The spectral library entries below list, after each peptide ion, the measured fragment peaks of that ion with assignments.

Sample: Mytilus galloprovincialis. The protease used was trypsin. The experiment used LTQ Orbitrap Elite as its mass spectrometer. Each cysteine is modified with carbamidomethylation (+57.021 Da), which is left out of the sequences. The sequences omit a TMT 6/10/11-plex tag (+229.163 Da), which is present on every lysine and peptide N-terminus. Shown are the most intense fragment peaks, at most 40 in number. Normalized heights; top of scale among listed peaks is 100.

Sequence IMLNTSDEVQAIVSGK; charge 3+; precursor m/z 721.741
[230.170:55] (tag ion)
[253.241:40]
[253.254:100]
[255.248:57]
[255.261:58]
[257.255:44]
[259.261:57]
[259.273:31]
[261.268:58]
[376.275:15] (y1)
[433.296:18] (y2)
[474.295:14] (b2)
[520.328:36] (y3)
[619.398:38] (y4)
[701.417:18] (b4)
[732.481:22] (y5)
[894.585:11]
[905.842:11]
[911.295:16]
[990.655:12]
[1004.519:25] (b7)
[1006.600:12]
[1040.782:15]
[1084.469:64]
[1133.567:42] (b8)
[1194.456:14]
[1233.262:14]
[1241.395:16]
[1251.216:14]
[1283.596:24]
[1284.594:73]
[1286.605:13]
[1287.614:84]
[1299.174:14]
[1388.524:15]
[1489.293:15]
[1492.927:15]
[1509.732:13]
[1551.746:18]
[1865.450:21]
ID confidence: secure